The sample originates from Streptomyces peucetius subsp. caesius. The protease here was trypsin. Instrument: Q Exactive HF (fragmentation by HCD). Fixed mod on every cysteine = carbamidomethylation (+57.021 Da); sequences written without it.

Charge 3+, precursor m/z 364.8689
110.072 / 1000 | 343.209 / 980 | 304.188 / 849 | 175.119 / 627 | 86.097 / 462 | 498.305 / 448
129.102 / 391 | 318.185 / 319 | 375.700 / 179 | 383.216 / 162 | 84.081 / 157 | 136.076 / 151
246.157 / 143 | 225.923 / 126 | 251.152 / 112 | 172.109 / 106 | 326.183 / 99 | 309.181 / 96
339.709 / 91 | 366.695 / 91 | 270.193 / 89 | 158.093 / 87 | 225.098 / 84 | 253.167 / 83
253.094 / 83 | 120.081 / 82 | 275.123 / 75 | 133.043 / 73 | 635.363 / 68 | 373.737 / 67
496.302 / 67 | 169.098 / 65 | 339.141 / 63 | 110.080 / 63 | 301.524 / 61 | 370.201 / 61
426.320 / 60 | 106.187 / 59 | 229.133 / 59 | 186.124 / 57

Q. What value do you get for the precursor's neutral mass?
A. 1091.585 Da, obtained as 3 × (m/z − 1.00728).

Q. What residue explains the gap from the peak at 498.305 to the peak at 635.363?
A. A residue mass of 137.059, that of histidine (H), matches the observed gap of 137.058.

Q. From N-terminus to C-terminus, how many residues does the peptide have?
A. The peptide is 9 residues long.

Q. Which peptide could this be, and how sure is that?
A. {"LRLDHDPAR": "99%"}

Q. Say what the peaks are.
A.
* 86.097 = imm(L/I)
* 110.072 = imm(H)
* 158.093 = y1-NH3
* 169.098 = int. PA
* 172.109 = y3^2+
* 175.119 = y1
* 225.098 = int. DH-CO
* 229.133 = y2-NH3
* 246.157 = y2
* 253.094 = int. DH
* 253.167 = b2-NH3
* 270.193 = b2
* 309.181 = b5-H2O^2+
* 318.185 = b5^2+
* 326.183 = y3-NH3
* 343.209 = y3
* 366.695 = b6-H2O^2+
* 375.700 = b6^2+
* 498.305 = b4
* 635.363 = b5

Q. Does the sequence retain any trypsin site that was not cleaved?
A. 1 left uncut: after R2.

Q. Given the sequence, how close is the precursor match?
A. Calculated m/z 364.8685 implies an error of +1.2 ppm.

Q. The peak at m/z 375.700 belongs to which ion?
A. The ion at m/z 375.700 is b6^2+, corresponding to the first 6 residues (LRLDHD), charge 2+.

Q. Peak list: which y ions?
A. y1, y2 and y3.